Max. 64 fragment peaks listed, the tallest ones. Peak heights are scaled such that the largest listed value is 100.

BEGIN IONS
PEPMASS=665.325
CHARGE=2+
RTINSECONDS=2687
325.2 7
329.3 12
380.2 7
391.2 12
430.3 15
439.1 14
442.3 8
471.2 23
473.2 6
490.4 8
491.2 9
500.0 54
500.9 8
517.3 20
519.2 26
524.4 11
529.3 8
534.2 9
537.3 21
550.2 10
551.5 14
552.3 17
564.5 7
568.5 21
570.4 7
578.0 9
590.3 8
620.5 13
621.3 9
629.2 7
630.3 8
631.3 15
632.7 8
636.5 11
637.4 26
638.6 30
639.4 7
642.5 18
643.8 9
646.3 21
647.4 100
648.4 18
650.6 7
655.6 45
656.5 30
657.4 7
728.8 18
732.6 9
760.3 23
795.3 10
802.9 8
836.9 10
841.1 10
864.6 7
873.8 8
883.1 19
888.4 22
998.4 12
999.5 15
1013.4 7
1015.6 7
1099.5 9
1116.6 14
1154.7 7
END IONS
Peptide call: (+57.02)-GVDLQENSPASR - 65%; or none of these - 35%
Marked peaks: y4 430.3 | y5 517.3 | y6 631.3 | y7 760.3 | y8 888.4 | y10 1116.6 | b3 329.3 | b4 442.3 | b5 570.4 | y10-NH3 1099.5 | b5-H2O 552.3 | b7-H2O 795.3

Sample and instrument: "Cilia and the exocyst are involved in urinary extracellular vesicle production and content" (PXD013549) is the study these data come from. The specimen is from Canis lupus familiaris. Recorded for this sample: strain: MDCK; material: extracellular vesicles from conditioned medium; medium: MEM with 5% exosome-depleted FBS; extract: ultracentrifugation pellet, tryptic digest. Proteolytic enzyme: trypsin. Instrument of acquisition: LTQ Orbitrap Elite. Fragment tolerance: 0.5 m/z.